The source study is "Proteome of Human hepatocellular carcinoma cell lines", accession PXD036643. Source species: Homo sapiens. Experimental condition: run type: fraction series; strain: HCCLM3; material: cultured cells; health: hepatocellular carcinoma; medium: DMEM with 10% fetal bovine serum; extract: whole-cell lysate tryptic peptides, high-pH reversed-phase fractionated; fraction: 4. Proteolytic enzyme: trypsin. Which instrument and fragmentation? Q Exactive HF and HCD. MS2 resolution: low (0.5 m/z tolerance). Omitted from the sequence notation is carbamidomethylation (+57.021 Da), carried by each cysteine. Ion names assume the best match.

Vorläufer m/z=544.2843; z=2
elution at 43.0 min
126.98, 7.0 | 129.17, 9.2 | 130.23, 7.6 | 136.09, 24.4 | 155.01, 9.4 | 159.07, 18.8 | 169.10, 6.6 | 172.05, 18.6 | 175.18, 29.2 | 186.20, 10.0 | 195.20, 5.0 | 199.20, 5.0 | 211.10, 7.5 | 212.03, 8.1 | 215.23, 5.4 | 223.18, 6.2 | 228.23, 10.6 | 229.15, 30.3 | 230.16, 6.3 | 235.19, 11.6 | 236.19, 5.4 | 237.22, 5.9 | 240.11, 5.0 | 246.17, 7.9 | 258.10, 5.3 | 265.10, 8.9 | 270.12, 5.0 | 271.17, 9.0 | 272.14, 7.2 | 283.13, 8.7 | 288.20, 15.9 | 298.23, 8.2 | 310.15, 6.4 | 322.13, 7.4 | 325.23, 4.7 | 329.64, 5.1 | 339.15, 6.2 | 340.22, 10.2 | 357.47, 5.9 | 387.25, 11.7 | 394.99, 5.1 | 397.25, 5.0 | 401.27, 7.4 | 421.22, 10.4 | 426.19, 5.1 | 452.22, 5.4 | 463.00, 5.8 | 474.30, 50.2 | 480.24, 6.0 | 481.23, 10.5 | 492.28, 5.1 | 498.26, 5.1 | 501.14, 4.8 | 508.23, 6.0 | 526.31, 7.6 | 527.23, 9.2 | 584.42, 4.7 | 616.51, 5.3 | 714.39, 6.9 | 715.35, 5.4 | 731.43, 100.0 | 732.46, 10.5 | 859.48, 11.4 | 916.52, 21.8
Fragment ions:
* 155.01 = b2-17
* 159.07 = imm(W)
* 172.05 = b2
* 175.18 = y1
* 211.10 = b3-18
* 212.03 = b3-17
* 229.15 = b3
* 270.12 = y2-18
* 271.17 = y2-17
* 288.20 = y2
* 339.15 = b4-18
* 340.22 = b4-17
* 387.25 = y3
* 421.22 = y7-18(2+)
* 474.30 = y4
* 527.23 = y5-18
* 714.39 = y6-17
* 731.43 = y6
* 732.46 = y6 isotope
* 859.48 = y7
* 916.52 = y8
Sequence: GNGQWASVIR
Probability: 0.99
Other contenders: -
Chemical formula: C47H74N16O14
Calculated mass: 1086.5570 Da
Precursor mass error: -2.8 ppm
Backbone bonds with an ion: 7 of 9
From protein: Splicing factor 3B subunit 3 (SF3B3, Q15393)
Residues: 858-867
Species: Homo sapiens
Observed mass: 1086.554 Da